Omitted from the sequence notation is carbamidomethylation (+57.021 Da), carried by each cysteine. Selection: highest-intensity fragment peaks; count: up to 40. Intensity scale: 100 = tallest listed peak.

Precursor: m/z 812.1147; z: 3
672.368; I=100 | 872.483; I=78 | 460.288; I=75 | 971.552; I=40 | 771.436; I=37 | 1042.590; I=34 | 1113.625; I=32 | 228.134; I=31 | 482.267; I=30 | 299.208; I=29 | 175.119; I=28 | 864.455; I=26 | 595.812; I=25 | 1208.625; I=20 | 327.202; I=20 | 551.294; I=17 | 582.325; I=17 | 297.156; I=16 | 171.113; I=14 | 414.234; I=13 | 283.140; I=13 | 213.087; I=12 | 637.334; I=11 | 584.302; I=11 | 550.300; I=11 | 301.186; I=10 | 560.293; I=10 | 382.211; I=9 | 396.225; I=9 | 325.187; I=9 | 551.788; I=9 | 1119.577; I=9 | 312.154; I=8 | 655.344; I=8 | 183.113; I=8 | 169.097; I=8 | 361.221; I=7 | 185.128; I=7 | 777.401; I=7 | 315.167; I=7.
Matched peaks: nothing assigned
Proposed sequence: none found
Measured neutral mass: 2433.322 Da

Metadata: Enzymatic digestion was performed using trypsin. Setup: Q Exactive, HCD.